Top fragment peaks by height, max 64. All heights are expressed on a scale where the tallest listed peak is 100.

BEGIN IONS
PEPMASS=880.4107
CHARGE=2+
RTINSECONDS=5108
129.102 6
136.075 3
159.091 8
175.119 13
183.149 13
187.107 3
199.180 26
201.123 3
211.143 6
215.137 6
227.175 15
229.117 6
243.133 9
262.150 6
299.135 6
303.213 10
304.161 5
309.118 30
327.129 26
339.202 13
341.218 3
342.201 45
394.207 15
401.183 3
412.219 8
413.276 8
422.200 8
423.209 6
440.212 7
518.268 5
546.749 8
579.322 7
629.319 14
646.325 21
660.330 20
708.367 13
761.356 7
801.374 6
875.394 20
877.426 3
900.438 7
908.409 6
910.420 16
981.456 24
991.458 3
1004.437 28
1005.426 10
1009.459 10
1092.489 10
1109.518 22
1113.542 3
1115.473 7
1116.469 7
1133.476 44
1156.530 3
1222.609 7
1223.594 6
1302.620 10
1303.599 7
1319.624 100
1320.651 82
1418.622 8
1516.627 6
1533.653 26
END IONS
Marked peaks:
175.119: y1
262.150: y2
518.268: y4
646.325: y5
761.356: y6
875.394: y7
1004.437: y8
1133.476: y9
1418.622: y11
1533.653: y12
227.175: b2
342.201: b3
1115.473: y9-H2O
1516.627: y12-NH3
981.456: b8-H2O
199.180: a2
401.183: internal-DVW
159.091: imm W
1116.469: y9-H2O 13C
Likeliest peptide: IIDVWEENDQQQSR [0.90]
Theoretical neutral mass: 1758.8173 Da
Bond coverage: 10 of 13
Residues the ladder does not order: V4-W5

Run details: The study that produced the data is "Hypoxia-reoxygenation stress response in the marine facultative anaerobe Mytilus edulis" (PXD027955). Taxon: Mytilus edulis. Recorded for this sample: material: digestive gland mitochondria; extract: phosphoprotein enrichment; treatment: hypoxia-reoxygenation (10 min anoxia, 15 min reoxygenation). Digest: trypsin. MS used: Q Exactive.